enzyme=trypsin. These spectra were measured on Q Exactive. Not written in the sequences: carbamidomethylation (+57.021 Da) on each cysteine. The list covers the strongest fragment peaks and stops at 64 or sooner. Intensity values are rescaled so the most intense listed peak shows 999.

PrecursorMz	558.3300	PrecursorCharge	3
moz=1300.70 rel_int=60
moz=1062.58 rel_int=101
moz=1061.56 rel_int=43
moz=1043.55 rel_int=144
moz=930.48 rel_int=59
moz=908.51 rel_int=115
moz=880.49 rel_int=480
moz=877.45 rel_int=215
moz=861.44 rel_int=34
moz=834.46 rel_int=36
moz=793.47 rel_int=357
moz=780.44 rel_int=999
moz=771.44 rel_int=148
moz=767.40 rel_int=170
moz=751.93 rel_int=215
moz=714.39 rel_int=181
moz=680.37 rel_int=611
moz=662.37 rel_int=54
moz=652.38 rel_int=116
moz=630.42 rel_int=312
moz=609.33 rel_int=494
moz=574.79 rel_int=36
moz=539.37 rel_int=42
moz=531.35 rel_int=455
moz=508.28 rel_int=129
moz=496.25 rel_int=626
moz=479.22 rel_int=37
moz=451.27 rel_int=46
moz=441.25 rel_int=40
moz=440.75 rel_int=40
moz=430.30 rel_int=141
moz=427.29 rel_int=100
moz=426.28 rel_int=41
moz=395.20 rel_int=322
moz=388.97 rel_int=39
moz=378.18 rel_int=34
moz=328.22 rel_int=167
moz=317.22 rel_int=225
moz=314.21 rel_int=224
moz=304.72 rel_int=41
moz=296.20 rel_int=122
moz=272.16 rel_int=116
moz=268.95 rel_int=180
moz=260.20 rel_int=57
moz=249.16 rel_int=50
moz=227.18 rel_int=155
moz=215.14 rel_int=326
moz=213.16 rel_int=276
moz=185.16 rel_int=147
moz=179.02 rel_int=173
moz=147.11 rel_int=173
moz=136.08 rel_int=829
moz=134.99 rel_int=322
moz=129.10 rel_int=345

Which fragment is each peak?
y14(2+) at 780.44, Imm-Y at 136.08, b8 at 880.49, y5 at 531.35, y1-H2O at 129.10, internal TL at 215.14, y6 at 630.42, y3 at 317.22, internal VTL at 314.21, y13(2+) at 751.93, y1 at 147.11, y14-H2O(2+) at 771.44, b9 at 1043.55, y4 at 430.30, internal VTL-H2O at 296.20, internal TLG at 272.16, y8 at 908.51, y2 at 260.20, b5 at 539.37, b4 at 426.28, b8(2+)+i at 441.25, b8(2+) at 440.75

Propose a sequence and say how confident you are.
IGVRLPEDYVTLGIK
Chance of being right: 90%
Likely also present: LKGNLGMYLALTGYR, 3+, precursor 557.31. Ions: y3 at 395.20, y4 at 496.25, y5 at 609.33, y6 at 680.37, b7 at 714.39